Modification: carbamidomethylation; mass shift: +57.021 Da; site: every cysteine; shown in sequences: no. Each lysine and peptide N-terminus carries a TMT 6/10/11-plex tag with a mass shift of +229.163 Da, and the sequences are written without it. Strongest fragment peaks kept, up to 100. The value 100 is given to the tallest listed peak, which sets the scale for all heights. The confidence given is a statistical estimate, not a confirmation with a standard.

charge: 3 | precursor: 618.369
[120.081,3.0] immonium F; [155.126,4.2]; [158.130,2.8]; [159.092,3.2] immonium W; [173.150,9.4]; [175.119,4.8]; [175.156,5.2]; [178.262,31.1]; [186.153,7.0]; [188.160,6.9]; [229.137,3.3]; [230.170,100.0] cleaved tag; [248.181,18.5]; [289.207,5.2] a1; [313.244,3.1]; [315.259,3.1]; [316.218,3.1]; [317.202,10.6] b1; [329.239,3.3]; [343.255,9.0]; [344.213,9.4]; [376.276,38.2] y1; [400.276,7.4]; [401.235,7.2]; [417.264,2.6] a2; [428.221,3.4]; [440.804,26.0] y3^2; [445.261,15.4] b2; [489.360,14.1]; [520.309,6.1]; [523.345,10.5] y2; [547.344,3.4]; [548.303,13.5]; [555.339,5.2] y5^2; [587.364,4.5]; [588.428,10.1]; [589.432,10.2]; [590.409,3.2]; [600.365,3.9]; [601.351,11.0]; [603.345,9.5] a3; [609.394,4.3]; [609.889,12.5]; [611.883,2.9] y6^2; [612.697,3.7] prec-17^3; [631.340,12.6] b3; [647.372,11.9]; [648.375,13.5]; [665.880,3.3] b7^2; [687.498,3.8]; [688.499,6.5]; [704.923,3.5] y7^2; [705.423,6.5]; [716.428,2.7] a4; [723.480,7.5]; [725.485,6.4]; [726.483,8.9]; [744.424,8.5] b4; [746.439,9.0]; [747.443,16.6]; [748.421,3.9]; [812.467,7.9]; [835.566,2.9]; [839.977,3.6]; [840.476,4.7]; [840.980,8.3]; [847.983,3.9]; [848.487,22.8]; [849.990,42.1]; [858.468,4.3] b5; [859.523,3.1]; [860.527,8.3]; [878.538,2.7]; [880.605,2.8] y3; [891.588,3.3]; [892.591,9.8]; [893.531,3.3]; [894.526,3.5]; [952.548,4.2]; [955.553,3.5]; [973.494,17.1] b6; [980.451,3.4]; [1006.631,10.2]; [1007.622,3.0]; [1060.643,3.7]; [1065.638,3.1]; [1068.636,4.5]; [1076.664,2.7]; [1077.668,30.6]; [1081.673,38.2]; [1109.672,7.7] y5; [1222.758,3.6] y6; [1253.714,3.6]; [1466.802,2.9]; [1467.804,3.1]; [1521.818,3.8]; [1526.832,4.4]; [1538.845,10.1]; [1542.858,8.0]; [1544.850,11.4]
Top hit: SQWLNDKFK
How sure: confident
Alternatives: n/a
PTMs: only the fixed ones
Theoretical neutral mass: 1852.0816 Da
Bonds covered: 8 of 8
Observed mass: 1852.085 Da

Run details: The material is from Cricetulus griseus. RIPA lysis, DTT/iodoacetamide, SP3 cleanup, on-bead trypsin digestion, TMT10plex labelling, pooling, basic reversed-phase fractionation into 24 fractions; nanoLC C18 90 min gradient, Orbitrap Fusion Lumos, data-dependent top-15 HCD MS2. The proteins were cleaved with trypsin. MS/MS on Orbitrap Fusion Lumos, fragmentation by HCD.